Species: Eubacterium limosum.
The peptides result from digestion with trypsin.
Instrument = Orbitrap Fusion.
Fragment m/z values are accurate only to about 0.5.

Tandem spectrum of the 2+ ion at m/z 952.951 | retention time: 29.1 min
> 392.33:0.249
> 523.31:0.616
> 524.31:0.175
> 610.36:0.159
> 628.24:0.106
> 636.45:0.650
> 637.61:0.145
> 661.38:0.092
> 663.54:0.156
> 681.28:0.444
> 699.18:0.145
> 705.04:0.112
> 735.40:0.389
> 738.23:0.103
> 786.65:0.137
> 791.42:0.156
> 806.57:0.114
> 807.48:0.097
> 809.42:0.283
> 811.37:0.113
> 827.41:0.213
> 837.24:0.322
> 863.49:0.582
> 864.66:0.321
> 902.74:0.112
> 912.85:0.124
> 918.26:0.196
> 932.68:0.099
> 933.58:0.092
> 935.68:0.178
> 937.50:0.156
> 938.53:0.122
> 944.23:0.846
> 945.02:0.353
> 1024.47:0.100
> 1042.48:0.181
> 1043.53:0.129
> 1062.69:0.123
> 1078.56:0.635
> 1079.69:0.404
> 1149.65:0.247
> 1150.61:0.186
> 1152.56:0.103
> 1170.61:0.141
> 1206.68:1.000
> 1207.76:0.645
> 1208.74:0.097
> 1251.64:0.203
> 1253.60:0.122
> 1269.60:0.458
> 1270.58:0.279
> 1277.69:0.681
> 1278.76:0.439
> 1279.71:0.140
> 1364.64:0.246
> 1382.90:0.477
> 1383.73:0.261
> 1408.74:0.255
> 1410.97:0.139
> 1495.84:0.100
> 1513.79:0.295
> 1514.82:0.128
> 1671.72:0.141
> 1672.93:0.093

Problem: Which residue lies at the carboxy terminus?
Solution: K = lysine.

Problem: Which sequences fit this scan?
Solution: TMTYMAGAQSGAVIMGTSK, confident

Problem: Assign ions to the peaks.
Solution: y4 at 392.33 | y5 at 523.31 | y5 iso1 at 524.31 | b5-18 at 610.36 | b5 at 628.24 | y6 at 636.45 | y6 iso1 at 637.61 | b6-18 at 681.28 | y15^2 at 705.04 | y7 at 735.40 | y16^2 at 786.65 | y8 at 806.57 | b8-18 at 809.42 | b8 at 827.41 | y17^2 at 837.24 | y9 at 863.49 | y9 iso1 at 864.66 | y18^2 at 902.74 | b9-18 at 937.50 | prec-18^2 at 944.23 | b10-18 at 1024.47 | b10 at 1042.48 | b10 iso1 at 1043.53 | y11 at 1078.56 | y11 iso1 at 1079.69 | y12 at 1149.65 | y12 iso1 at 1150.61 | b12-18 at 1152.56 | b12 at 1170.61 | y13 at 1206.68 | y13 iso1 at 1207.76 | b13-18 at 1251.64 | b13 at 1269.60 | b13 iso1 at 1270.58 | y14 at 1277.69 | y14 iso1 at 1278.76 | b14-18 at 1364.64 | y15 at 1408.74 | b15 at 1513.79 | b15 iso1 at 1514.82 | b17 at 1671.72

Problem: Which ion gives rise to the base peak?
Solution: m/z 1206.68 = y13; the last 13 residues (GAQSGAVIMGTSK), charge 1+.

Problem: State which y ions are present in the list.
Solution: y4, y5, y6, y7, y8, y9, y11, y12, y13, y14, y15, y16, y17 and y18.